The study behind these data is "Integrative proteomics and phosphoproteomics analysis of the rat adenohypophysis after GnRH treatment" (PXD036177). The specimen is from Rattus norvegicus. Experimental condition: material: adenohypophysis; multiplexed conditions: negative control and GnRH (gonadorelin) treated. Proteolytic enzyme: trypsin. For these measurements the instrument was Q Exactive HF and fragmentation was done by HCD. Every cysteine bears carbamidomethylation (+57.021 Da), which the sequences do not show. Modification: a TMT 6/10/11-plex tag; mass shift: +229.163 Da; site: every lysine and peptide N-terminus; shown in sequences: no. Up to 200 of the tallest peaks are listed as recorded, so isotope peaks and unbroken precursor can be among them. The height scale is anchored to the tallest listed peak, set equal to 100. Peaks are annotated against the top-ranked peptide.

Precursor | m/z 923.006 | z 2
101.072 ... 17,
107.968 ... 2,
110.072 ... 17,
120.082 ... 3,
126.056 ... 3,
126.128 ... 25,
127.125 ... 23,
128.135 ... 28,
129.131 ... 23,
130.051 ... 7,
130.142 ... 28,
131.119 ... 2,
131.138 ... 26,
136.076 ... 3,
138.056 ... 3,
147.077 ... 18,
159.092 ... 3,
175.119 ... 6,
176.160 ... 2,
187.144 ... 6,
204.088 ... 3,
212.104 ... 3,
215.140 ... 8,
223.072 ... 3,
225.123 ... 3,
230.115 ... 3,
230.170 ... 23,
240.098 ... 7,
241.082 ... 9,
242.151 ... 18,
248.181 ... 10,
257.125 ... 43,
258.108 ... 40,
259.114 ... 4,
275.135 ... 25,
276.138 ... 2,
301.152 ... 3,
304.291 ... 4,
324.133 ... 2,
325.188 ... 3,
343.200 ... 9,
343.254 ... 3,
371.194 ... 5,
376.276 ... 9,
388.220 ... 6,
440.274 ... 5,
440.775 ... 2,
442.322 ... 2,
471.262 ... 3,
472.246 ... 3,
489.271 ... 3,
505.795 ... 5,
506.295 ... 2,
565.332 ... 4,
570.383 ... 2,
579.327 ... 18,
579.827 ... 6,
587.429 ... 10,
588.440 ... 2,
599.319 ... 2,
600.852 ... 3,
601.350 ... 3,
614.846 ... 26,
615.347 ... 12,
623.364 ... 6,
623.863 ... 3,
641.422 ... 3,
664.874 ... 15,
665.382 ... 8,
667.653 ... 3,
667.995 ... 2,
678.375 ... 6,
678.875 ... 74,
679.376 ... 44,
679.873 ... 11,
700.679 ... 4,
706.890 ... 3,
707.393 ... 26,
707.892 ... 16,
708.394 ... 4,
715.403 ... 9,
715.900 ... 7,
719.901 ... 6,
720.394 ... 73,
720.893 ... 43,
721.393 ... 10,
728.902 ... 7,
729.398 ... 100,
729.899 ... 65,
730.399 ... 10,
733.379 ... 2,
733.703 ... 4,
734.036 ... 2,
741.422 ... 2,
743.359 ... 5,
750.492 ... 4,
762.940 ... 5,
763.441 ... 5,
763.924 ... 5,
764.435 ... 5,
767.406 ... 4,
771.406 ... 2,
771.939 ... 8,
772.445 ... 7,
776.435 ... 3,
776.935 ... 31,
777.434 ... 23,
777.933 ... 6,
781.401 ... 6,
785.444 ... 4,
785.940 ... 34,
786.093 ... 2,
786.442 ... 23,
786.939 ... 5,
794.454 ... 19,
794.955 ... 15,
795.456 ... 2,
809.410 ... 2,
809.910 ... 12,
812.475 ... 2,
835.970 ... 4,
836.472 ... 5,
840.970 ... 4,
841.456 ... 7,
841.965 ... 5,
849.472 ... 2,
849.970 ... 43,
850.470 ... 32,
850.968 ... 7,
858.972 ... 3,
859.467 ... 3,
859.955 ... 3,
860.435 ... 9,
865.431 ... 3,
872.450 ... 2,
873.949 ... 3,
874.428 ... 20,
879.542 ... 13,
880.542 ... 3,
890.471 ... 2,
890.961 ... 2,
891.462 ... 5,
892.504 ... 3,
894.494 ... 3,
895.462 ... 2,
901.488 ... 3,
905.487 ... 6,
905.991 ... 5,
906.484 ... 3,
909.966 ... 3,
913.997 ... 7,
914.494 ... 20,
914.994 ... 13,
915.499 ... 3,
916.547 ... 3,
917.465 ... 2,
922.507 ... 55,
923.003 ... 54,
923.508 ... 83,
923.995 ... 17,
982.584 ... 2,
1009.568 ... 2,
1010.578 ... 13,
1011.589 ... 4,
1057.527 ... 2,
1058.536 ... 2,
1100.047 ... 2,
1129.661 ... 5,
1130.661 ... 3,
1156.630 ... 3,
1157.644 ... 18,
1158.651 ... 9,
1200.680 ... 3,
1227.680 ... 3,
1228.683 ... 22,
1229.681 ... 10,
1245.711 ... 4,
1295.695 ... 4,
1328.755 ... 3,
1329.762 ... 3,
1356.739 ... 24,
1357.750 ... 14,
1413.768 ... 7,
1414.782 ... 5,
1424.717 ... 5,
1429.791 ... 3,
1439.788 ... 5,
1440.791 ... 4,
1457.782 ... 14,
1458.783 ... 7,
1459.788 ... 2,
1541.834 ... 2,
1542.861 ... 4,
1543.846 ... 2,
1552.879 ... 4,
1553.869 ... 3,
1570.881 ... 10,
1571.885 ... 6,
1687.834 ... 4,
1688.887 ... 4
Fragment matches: 101.072 immonium Q; 120.082 immonium F; 126.128 reporter ion; 127.125 reporter ion; 128.135 reporter ion; 129.131 reporter ion; 130.142 reporter ion; 131.138 reporter ion; 136.076 immonium Y; 147.077 y1+; 187.144 int. TL-CO; 212.104 int. QT-H2O; 215.140 int. TL; 230.115 int. QT; 230.170 whole tag; 242.151 int. LQ; 257.125 y2-H2O+; 258.108 y2-NH3+; 259.114 y2-NH3+ isotope; 275.135 y2+; 276.138 y2+ isotope; 301.152 int. AQT; 325.188 int. QTL-H2O; 343.200 int. QTL; 371.194 y3-NH3+; 388.220 y3+; 471.262 y4-H2O+; 472.246 y4-NH3+; 489.271 y4+; 579.327 b5++; 579.827 b5++ isotope; 587.429 b1+; 599.319 y5-H2O+; 614.846 b6++; 615.347 b6++ isotope; 678.875 b7++; 679.376 b7++ isotope; 679.873 b7++ 2nd isotope; 720.394 b8-H2O++; 720.893 b8-H2O++ isotope; 721.393 b8-H2O++ 2nd isotope; 729.398 b8++; 729.899 b8++ isotope; 730.399 b8++ 2nd isotope; 750.492 b2+; 776.935 b9-H2O++; 777.434 b9-H2O++ isotope; 777.933 b9-H2O++ 2nd isotope; 785.940 b9++; 786.442 b9++ isotope; 786.939 b9++ 2nd isotope; 840.970 b10-H2O++; 841.456 b10-NH3++; 841.965 b10-NH3++ isotope; 849.970 b10++; 850.470 b10++ isotope; 850.968 b10++ 2nd isotope; 879.542 b3+; 880.542 b3+ isotope; 913.997 p-H2O++; 914.494 p-NH3++; 914.994 p-NH3++ isotope; 915.499 p-NH3++ 2nd isotope; 923.003 p++; 923.508 p++ isotope; 982.584 a4+; 1010.578 b4+; 1011.589 b4+ isotope; 1157.644 b5+; 1158.651 b5+ isotope; 1200.680 a6+; 1228.683 b6+; 1229.681 b6+ isotope; 1328.755 a7+; 1329.762 a7+ isotope; 1356.739 b7+; 1357.750 b7+ isotope; 1429.791 a8+; 1439.788 b8-H2O+; 1440.791 b8-H2O+ isotope; 1457.782 b8+; 1458.783 b8+ isotope; 1459.788 b8+ 2nd isotope; 1570.881 b9+; 1571.885 b9+ isotope
Top hit: KYEMFAQTLQQ (confidence 0.99)
Chemical formula: C78[13C]8H135N17[15N]2O23S
Calculated mass: 1843.9908 Da
Share of listed intensity explained: 71%
Bonds covered: 10 of 10
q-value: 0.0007
Protein match: Transitional endoplasmic reticulum ATPase (Vcp, P46462)
Organism: Rattus norvegicus
Precursor neutral mass: 1843.997 Da
Specificity: one end was not made by the enzyme
Residues whose order the peaks leave open: none